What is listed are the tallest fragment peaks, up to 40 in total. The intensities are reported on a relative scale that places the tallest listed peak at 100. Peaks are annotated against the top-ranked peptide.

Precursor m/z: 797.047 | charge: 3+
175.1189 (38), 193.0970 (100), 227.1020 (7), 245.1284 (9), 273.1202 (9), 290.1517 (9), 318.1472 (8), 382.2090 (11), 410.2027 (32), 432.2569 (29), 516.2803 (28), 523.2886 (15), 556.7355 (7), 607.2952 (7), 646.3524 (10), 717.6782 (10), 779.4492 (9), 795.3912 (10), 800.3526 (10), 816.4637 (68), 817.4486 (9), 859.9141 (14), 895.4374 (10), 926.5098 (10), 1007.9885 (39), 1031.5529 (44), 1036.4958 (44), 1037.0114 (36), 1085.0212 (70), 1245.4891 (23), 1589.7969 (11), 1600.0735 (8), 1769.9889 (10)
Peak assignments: 193.0970 [a1], 273.1202 [internal-SQG], 290.1517 [a2], 318.1472 [b2], 432.2569 [y3], 516.2803 [y9^2], 646.3524 [y5], 795.3912 [y15^2], 800.3526 [b7], 816.4637 [y7], 859.9141 [y16^2], 895.4374 [y17^2], 926.5098 [y8-18], 1007.9885 [y19^2], 1031.5529 [y9], 1036.4958 [y20^2], 1085.0212 [y21^2], 1245.4891 [b12], 1589.7969 [y15]
Best match: [+57.0215]-YPGPQAEGDSEGLSQGLVDREK
Conf.: 80%
Lower-ranked matches: -
Observed mass: 2388.119 Da

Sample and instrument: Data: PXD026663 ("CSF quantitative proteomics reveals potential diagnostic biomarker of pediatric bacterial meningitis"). Sample species: Homo sapiens. Experimental condition: material: cerebrospinal fluid. The digesting enzyme was trypsin. Instrument used: Q Exactive. Where isotope peaks gave a fragment's charge, it was converted to its singly charged m/z.